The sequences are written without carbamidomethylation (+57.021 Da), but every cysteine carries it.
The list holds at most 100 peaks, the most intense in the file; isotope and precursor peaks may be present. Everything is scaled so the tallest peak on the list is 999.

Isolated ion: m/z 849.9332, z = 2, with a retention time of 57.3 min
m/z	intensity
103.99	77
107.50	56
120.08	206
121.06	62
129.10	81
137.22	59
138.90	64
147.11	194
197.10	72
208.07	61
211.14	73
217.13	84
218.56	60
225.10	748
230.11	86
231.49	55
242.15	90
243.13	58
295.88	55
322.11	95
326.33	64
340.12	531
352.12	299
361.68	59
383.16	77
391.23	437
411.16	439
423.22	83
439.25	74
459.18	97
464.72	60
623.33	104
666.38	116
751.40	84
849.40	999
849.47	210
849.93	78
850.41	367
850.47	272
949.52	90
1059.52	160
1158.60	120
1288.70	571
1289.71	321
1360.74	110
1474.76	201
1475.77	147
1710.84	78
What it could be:
* SHDAPEIVVQSLFEK [0.90]
Mods: none; Precursor error: -6.2 ppm; Bond coverage: 8 of 14; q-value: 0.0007; Specificity: one end was not made by the enzyme; Order not shown by the fragments: S1-H2, P5-I7, S11-L12, F13-E14
Peak annotations: F immonium at 120.08, y1-H2O at 129.10, y1 at 147.11, a2 at 197.10, b2 at 225.10, internal EI at 243.13, b3-H2O at 322.11, b3 at 340.12, a4 at 383.16, b4 at 411.16, y3 at 423.22, internal PEIV at 439.25, y5 at 623.33, internal PEIVVQ at 666.38, y6 at 751.40, y8 at 949.52, y11 at 1288.70, y11 iso1 at 1289.71, y13 at 1474.76, y13 iso1 at 1475.77

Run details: The sample was taken from Actinia fragacea. Sample conditions: extract: SDT buffer protein extract, trypsin digest. The enzyme used for digestion was trypsin. The data come from Q Exactive HF.